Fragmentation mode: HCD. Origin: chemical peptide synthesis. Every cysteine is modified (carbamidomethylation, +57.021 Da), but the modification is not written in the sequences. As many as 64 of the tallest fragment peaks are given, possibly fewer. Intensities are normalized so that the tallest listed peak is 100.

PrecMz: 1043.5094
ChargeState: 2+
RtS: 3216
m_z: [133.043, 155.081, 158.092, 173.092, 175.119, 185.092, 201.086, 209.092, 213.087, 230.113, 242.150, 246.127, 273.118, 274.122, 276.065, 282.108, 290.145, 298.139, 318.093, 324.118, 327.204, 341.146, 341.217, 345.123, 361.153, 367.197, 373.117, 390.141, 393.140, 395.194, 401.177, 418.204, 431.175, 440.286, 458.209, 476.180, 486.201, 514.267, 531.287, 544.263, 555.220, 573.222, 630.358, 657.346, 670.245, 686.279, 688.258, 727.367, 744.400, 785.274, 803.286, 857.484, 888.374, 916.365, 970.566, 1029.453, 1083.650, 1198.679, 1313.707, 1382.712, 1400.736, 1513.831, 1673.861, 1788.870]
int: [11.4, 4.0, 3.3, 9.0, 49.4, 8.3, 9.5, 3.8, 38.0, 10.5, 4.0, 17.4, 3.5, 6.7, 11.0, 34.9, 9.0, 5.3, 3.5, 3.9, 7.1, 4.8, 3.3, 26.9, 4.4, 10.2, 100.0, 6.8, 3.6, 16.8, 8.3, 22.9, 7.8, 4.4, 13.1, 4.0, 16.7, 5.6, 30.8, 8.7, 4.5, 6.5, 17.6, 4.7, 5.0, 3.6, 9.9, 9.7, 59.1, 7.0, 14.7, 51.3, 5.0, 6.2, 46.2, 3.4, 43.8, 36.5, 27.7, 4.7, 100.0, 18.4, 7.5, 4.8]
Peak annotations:
y1 175.119
y2 290.145
y3 418.204
y4 531.287
y5 630.358
y6 744.400
y7 857.484
y8 970.566
y9 1083.650
y10 1198.679
y11 1313.707
y12 1400.736
y13 1513.831
y14 1673.861
y15 1788.870
b2 201.086
b3 298.139
b6 686.279
y1-NH3 158.092
y2-NH3 273.118
y3-NH3 401.177
y4-NH3 514.267
y6-NH3 727.367
a2 173.092
internal PD-CO 185.092
internal PD 213.087
internal IQ 242.150
internal CI-CO 246.127
internal CI 274.122
internal DC 276.065
internal SDD 318.093
internal INV 327.204
internal LIN 341.217
internal CIS 361.153
internal PDC 373.117
internal ISDD 431.175
internal LINV 440.286
internal DCIS 476.180
internal PDCI 486.201
internal PDCISD 688.258
immonium C(cam) 133.043
Best hit: AEPDCISDDLLINVIQDR - confident, 99%
Modified residues: only the fixed ones
Formula: C87H144N24O33S
Bonds covered: 16 of 17
Measured neutral mass: 2085.004 Da